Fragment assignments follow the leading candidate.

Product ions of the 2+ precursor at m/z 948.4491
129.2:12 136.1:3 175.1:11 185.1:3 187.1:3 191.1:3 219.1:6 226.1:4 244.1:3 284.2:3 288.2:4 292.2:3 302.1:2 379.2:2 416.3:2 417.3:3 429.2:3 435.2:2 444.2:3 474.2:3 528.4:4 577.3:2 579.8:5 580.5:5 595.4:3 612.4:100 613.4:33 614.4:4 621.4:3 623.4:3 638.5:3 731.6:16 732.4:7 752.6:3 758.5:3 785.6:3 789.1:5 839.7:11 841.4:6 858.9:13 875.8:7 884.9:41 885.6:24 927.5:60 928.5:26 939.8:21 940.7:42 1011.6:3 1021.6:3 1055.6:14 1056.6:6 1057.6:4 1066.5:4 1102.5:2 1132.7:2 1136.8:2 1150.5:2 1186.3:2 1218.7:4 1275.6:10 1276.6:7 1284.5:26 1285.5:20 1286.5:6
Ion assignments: y1+ +R = 175.1 | y2+ +I = 288.2 | y5+ +PQV = 612.4 | y8+ +PCD = 927.5 | y9+ +K = 1055.6 | y9++ = 528.4 | y10+ +Y = 1218.7 | y11+ +G = 1275.6 | y11++ = 638.5 | y13++ +GE = 731.6 | y15++ +TD = 839.7 | b2+ +FA = 219.1 | b4+ +TD = 435.2 | b8+ = 841.4 | b10+ +KP = 1066.5 | b12+ +CD = 1284.5 | y5-NH3+ = 595.4 | b3-H2O+ = 302.1 | b4-H2O+ = 417.3 | b5-H2O+ = 474.2 | a2+ = 191.1 | a3+ = 292.2 | immonium Y = 136.1 | y5+ isotope = 613.4 | y8+ isotope = 928.5 | y9+ isotope = 1056.6 | y11+ isotope = 1276.6 | b12+ isotope = 1285.5
Top candidate: FATDGEGYKPCDPQVIR (0.99)
Molecular formula: C83H126N22O27S
Monoisotopic mass: 1894.8883 Da
Explained intensity: 60%
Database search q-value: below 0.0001
Taxon: Mus musculus
Order not fixed by the main ion series: F1-A2, T3-D4, G5-E6, C11-D12, P13-V15

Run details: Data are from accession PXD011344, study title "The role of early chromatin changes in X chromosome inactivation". The sample is from Mus musculus. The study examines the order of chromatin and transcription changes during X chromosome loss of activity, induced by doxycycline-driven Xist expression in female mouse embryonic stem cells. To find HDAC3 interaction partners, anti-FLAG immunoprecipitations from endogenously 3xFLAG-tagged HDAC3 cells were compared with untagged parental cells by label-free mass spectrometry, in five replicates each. Experimental condition: strain: TX1072 female embryonic stem cell line or derived clone; material: embryonic stem cell nuclear extract; extract: anti-FLAG immunoprecipitation, on-bead digest. Digested with trypsin. Which instrument and fragmentation? Orbitrap Fusion and HCD. Fragments were measured at unit resolution, so match them within 0.5 m/z.